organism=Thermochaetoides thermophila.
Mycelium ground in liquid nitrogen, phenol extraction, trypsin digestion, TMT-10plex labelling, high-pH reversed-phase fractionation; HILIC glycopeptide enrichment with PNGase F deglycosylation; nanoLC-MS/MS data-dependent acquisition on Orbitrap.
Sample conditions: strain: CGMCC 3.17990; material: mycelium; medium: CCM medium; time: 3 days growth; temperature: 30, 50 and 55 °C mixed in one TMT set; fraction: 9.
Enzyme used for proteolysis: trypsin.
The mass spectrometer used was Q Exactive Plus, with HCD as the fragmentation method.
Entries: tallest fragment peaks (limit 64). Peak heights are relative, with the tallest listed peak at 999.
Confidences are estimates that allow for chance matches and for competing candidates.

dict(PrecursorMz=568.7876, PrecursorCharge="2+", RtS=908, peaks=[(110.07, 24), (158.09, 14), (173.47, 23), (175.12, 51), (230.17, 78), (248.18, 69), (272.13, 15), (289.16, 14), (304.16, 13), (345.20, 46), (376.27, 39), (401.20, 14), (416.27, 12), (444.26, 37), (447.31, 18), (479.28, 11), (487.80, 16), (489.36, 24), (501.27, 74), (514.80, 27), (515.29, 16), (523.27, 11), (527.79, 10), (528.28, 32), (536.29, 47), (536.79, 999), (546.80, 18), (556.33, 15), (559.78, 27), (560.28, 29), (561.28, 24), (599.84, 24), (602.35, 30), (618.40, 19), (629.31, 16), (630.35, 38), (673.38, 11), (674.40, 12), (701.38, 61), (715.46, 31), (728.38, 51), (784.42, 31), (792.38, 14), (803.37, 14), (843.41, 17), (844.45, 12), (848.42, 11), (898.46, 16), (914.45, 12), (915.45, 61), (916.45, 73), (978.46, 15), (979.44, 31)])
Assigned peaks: y1 +R = 175.12, y2 +N = 289.16, y6 = 792.38, b1 +(+229.16)-D = 345.20, b2 +V = 444.26, b3 +W = 630.35, b4 +A = 701.38, b5 +M(+15.99) = 848.42, y1-NH3 = 158.09, y2-NH3 = 272.13, y5-CH4SO = 629.31, y6-CH4SO = 728.38, b5-CH4SO = 784.42, b6-CH4SO = 898.46, a2 = 416.27, a3 = 602.35, a4 = 673.38, p-CH4SO^2 = 536.79, p-H2O^2 = 559.78, intact tag = 230.17, p-H2O^2 13C = 560.28
Top hit: (+229.16)-DVWAM(+15.99)NR 99%
Mods: a TMT 6/10/11-plex tag on the N-terminus and oxidation on M5 | Formula: C46[13C]4H78N13[15N]O14S | Precursor mass error: -3.6 ppm | Backbone bonds with an ion: 6 of 6 | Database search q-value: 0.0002 | Source protein: Hydrolase-like protein (CTHT_0049390, G0SB94) | Species: Chaetomium thermophilum | Observed mass: 1135.561 Da | Order not shown by the fragments: none